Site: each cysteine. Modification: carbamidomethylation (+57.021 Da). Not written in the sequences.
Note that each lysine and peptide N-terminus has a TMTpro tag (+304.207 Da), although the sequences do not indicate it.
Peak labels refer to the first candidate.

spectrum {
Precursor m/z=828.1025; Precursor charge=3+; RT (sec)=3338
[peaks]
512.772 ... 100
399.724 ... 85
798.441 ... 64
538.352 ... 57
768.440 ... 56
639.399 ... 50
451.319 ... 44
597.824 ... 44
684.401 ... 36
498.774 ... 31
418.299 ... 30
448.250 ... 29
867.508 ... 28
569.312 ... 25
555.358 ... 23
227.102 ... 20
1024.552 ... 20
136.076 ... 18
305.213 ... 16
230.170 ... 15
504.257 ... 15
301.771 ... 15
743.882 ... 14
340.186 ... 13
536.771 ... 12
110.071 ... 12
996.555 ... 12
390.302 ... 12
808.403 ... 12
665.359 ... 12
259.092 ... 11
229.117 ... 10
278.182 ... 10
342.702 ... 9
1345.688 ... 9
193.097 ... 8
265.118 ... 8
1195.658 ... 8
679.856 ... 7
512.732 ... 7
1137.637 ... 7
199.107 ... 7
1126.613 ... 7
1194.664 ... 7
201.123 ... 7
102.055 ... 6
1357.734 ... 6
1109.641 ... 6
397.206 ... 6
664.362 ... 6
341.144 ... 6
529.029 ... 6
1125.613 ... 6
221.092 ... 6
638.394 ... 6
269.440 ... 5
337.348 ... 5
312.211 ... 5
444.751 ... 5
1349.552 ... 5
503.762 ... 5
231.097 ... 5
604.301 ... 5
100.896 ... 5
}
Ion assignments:
E immonium	102.06
H immonium	110.07
Y immonium	136.08
int GY-CO	193.10
int PE-CO	199.11
int EV-CO	201.12
int GY	221.09
int PE	227.10
int EV	229.12
int ET	231.10
int EE	259.09
b2²⁺	278.18
whole tag	305.21
int PEL	340.19
int ENP	341.14
b3²⁺	342.70
a1	390.30
int PELG	397.21
b4²⁺	399.72
b1	418.30
b5²⁺	448.25
y1	451.32
y6²⁺	498.77
b6-H2O²⁺	503.76
b6-NH3²⁺	504.26
b6²⁺	512.77
y2	538.35
b2	555.36
b7²⁺	569.31
b8²⁺	597.82
y3	639.40
b3	684.40
b10²⁺	743.88
y4	768.44
b4	798.44
b11²⁺	808.40
y5	867.51
y6	996.56
b6	1024.55
b7	1137.64
y9	1345.69
Peptide call: IHENPELGYEEVETSK, very high
Elemental formula: C97[13C]14H174N22[15N]4O37 | Matched intensity: 85% | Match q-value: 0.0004 | Order not fixed by the main ion series: Y9-E10

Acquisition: Sampled organism(s): Arabidopsis thaliana. Experimental condition: material: seedlings; medium: MS solid medium. The protease used was trypsin. The measurements used Q Exactive HF as the mass spectrometer and HCD for fragmentation.